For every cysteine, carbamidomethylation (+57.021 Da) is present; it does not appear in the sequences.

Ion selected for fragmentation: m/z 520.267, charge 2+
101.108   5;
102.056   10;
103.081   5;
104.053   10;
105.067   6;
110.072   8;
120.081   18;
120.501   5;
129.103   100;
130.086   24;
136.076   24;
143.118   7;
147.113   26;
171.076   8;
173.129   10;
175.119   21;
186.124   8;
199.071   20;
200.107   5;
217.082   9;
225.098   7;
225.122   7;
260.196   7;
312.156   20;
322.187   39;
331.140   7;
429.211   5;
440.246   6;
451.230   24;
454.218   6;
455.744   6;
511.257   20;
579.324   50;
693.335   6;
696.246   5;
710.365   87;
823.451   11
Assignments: 710.37 y5+; 579.32 y4+; 322.19 y2+; 451.23 y3+; 175.12 y1+; 511.26 prec-H2O++; 199.07 b2-H2O+; 312.16 b3-H2O+; 120.08 immonium F; 823.45 y6+; 102.06 a1+; 104.05 immonium M; 217.08 b2+; 455.74 y7++; 693.34 y5-NH3+; 101.11 immonium K
Match: ESIMKEFR
Posterior probability: 99%
Next best: none
PTMs: none
Share of listed intensity explained: 55%
Cleavages seen: 7 of 7
Species: Homo sapiens
Neutral mass: 1038.519 Da

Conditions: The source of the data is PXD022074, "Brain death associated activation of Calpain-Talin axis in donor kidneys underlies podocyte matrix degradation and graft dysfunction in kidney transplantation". The sample analysed here came from Homo sapiens. Experimental condition: run type: fraction series; material: kidney cortex biopsy, pooled; fraction: gel slice 14. Proteolytic enzyme: trypsin. The mass spectrometer used for acquisition was Q Exactive HF.